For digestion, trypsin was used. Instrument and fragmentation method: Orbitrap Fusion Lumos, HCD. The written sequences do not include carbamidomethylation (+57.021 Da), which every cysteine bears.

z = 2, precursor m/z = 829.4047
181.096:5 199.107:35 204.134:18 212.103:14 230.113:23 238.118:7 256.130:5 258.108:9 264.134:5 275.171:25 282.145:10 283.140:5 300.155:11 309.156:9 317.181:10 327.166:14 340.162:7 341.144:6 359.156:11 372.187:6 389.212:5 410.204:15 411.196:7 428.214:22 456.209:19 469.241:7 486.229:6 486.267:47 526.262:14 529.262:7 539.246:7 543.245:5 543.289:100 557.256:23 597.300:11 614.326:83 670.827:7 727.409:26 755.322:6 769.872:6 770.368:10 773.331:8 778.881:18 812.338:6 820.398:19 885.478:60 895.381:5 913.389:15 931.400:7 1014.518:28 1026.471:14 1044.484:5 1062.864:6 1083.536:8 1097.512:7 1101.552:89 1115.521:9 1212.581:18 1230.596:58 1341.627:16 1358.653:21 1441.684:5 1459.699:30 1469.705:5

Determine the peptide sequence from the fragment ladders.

The precursor has m/z 829.4047 and charge 2+, which gives a neutral mass of 1656.795 Da.

y ions, from the C-terminus, starting at water plus a proton (19.018):
y2 204.134: +185.116 = tentatively G + K, order unknown
y3 275.171: +71.037 = A
y4 389.212: +114.041 = N
y5 486.267: +97.055 = P
y6 543.289: +57.022 = G
y7 614.326: +71.037 = A
y8 727.409: +113.083 = L/I
y10 885.478: +158.069 = tentatively A + S, or G + T, order unknown
y11 1014.518: +129.040 = E
y12 1101.552: +87.034 = S
y13 1230.596: +129.044 = E
y14 1358.653: +128.057 = Q
y15 1459.699: +101.046 = T
Interval from the last y ion to the full peptide (MH+): 198.10 = tentatively P + T, order unknown

b ions, from the N-terminus, starting at a proton (1.007):
b2 199.107: +198.100 = tentatively P + T, order unknown
b3 300.155: +101.048 = T
b4 428.214: +128.059 = Q
b5 557.256: +129.042 = E
b7 773.331: +216.075 = tentatively D + T, or E + S, order unknown
b9 931.400: +158.069 = tentatively A + S, or G + T, order unknown
b10 1044.484: +113.084 = L/I
b11 1115.521: +71.037 = A

The steps fix <198.100>TQESE<158.069>LAGPNA<185.116>, where a mass stands for residues that they leave open. I and L are not distinguished.

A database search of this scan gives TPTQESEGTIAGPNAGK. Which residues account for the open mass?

198.100 Da is TP, whose residues add up to 198.100.
158.069 Da is GT, whose residues add up to 158.069.
185.116 Da is GK, whose residues add up to 185.116.
Total: 1656.795 Da calculated, 1656.795 Da from the precursor.

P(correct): 99%
Explained peaks:
181.096,b2-H2O
199.107,b2
204.134,y2
212.103,internal-PN
230.113,internal-TQ
258.108,internal-QE
275.171,y3
282.145,b3-H2O
283.140,internal-PNA
300.155,b3
309.156,internal-PTQ-H2O
327.166,internal-PTQ
340.162,internal-AGPN
341.144,internal-TQE-H2O
359.156,internal-TQE
372.187,y4-NH3
389.212,y4
410.204,b4-H2O
428.214,b4
456.209,internal-PTQE
469.241,y5-NH3
486.267,y5
526.262,y6-NH3
529.262,a5
539.246,b5-H2O
543.245,internal-PTQES
543.289,y6
557.256,b5
597.300,y7-NH3
614.326,y7
670.827,y14-H2O 2+
727.409,y8
755.322,b7-H2O
769.872,y16-H2O 2+
770.368,y16-NH3 2+
773.331,b7
778.881,y16 2+
812.338,b8-H2O
820.398,p-H2O 2+
885.478,y10
913.389,b9-H2O
931.400,b9
1014.518,y11
1026.471,b10-H2O
1044.484,b10
1083.536,y12-H2O
1097.512,b11-H2O
1101.552,y12
1115.521,b11
1212.581,y13-H2O
1230.596,y13
1341.627,y14-NH3
1358.653,y14
1441.684,y15-H2O
1459.699,y15